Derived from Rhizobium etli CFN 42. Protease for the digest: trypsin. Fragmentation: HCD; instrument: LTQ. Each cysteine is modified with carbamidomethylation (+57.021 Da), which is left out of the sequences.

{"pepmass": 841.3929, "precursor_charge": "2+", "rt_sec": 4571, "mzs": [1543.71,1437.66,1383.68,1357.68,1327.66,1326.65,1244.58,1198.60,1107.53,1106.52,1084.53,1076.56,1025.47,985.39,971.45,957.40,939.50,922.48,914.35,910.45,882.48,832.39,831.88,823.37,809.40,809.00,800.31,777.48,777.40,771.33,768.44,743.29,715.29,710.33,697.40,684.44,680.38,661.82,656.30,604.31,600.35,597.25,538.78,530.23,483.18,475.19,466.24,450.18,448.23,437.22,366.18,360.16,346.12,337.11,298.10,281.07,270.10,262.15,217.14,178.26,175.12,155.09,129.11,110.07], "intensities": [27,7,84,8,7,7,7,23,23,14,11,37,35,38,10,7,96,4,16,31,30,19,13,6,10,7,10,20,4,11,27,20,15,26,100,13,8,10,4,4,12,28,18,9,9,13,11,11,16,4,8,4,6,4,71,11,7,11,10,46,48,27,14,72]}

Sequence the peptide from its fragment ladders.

With a charge of 2+, the precursor at m/z 841.3929 amounts to 1680.771 Da as a neutral molecule.

The y series is read from the C-terminus and starts from water plus a proton (19.018):
y1 175.12: +156.10 = R
y2 262.15: +87.03 = S
y? 600.35: +338.20 = residues not identified by this step
y? 697.40: +97.05 = P
y? 768.44: +71.04 = A
y? 882.48: +114.04 = N
y? 939.50: +57.02 = G
y? 1076.56: +137.06 = H
y? 1437.66: +361.10 = residues not identified by this step
Interval from the last y ion to the full peptide (MH+): 244.12 = a gap that fits F + P, or L/I + M (order open)

Starting from a proton (1.007), the b series reads from the N-terminus:
b? 360.16: +359.15 = residues not identified by this step
b? 475.19: +115.03 = D
b? 743.29: +268.10 = a gap that fits H + M (order open)
b? 800.31: +57.02 = G
b? 914.35: +114.04 = N
b? 985.39: +71.04 = A

Between the cleavages of b 360.16 and y 1437.66, by the precursor mass: 115.03 = D
Between the cleavages of b 475.19 and y 1076.56, by the precursor mass: 131.04 = M

That gives {244.12}DDMHGNAP{338.20}SR; these steps do not settle the rest.

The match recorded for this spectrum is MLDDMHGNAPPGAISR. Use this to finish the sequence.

244.12: ML, 244.125 by calculation
338.20: PGAI, 338.195 by calculation
The whole peptide comes to 1680.771 Da, against 1680.771 measured.

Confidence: high
Fragment annotation: immonium H = 110.07, y1 = 175.12, a2 = 217.14, y2 = 262.15, b3 = 360.16, b4 = 475.19, y11++ = 538.78, y6 = 600.35, y12++ = 604.31, y13++ = 661.82, y7-NH3 = 680.38, y7 = 697.40, y14-H2O++ = 710.33, a6 = 715.29, b6 = 743.29, y8 = 768.44, b7 = 800.31, precursor-H2O++ = 832.39, y9 = 882.48, b8 = 914.35, y10-NH3 = 922.48, y10 = 939.50, a9 = 957.40, b9 = 985.39, y11 = 1076.56, y14 = 1437.66